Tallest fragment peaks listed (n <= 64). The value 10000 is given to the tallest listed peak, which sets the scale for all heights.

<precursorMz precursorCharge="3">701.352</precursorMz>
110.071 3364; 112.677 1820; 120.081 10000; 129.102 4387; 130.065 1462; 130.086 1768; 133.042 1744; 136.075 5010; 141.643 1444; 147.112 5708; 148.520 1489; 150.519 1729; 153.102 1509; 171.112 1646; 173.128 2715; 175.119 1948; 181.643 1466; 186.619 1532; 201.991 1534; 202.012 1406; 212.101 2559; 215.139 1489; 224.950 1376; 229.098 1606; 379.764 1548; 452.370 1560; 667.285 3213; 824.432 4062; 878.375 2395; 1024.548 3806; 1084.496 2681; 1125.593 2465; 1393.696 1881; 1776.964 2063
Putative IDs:
1. EM[Oxidation]GPHVPNVTSLC[Carbamidomethyl]LQYIK [90%]
Mods: oxidation on M2 and carbamidomethylation on C13 | Elemental formula: C92H148N24O28S2 | Share of listed intensity explained: 44% | Backbone bonds with an ion: 6 of 17 | From protein: Cullin-associated NEDD8-dissociated protein 2 (CAND2, O75155) | Residues: 292-309 | Order not fixed by the main ion series: E1-V6, P7-N8, S11-L12, C13-I17
Fragment ions:
110.071 3364 [immonium H]; 112.677 1820 [none]; 120.081 10000 [none]; 129.102 4387 [y1-H2O]; 130.065 1462 [none]; 130.086 1768 [y1-NH3]; 133.042 1744 [immonium C(cam)]; 136.075 5010 [immonium Y]; 141.643 1444 [none]; 147.112 5708 [y1]; 148.520 1489 [none]; 150.519 1729 [none]; 153.102 1509 [none]; 171.112 1646 [none]; 173.128 2715 [none]; 175.119 1948 [none]; 181.643 1466 [none]; 186.619 1532 [none]; 201.991 1534 [none]; 202.012 1406 [none]; 212.101 2559 [none]; 215.139 1489 [none]; 224.950 1376 [none]; 229.098 1606 [none]; 379.764 1548 [none]; 452.370 1560 [none]; 667.285 3213 [b6]; 824.432 4062 [y6]; 878.375 2395 [b8]; 1024.548 3806 [y8]; 1084.496 2681 [none]; 1125.593 2465 [y9]; 1393.696 1881 [none]; 1776.964 2063 [none]

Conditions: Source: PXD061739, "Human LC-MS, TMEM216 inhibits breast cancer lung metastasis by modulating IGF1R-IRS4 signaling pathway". The sample was prepared from Homo sapiens. Digestion protease: trypsin. Instrument = Q Exactive; fragmentation = HCD.